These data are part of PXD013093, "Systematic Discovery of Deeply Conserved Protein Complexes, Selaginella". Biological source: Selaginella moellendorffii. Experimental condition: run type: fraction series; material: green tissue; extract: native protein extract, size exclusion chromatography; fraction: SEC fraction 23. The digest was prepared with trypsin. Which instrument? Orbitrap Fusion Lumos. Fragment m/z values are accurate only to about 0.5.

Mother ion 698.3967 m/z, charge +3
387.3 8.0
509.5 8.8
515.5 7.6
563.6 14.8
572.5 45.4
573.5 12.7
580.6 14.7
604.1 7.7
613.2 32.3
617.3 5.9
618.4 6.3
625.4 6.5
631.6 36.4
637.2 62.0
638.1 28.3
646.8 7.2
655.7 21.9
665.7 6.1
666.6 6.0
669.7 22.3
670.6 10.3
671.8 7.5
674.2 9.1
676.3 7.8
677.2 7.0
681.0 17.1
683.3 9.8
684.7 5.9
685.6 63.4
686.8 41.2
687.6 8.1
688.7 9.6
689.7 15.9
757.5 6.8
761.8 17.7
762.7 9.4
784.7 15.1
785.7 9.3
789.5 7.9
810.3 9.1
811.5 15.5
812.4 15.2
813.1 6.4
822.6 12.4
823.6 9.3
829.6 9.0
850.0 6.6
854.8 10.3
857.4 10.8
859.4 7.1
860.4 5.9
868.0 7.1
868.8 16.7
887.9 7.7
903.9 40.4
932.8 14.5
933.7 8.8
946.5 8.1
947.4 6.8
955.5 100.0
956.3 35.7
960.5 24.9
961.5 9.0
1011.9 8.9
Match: AIPVQAIESTGNQVLGQVLR
Certainty: almost certain, 99%
Not ruled out: n/a
Modified residues: none | Elemental formula: C91H157N27O29 | Theoretical neutral mass: 2092.1641 Da | Explained intensity: 40% | Backbone bonds with an ion: 13 of 19 | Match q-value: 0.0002 | Residues the ladder does not order: P3-V4, I7-E8, S9-Q13
Matched peaks:
387.3	y3
515.5	y4
572.5	y5
685.6	y6
784.7	y7
857.4	y16^2
955.5	y18^2
1011.9	y19^2
509.5	b5
580.6	b6
822.6	b8
655.7	b13^2
761.8	b15^2
903.9	b18^2
960.5	b19^2
573.5	y5 isotope
785.7	y7 isotope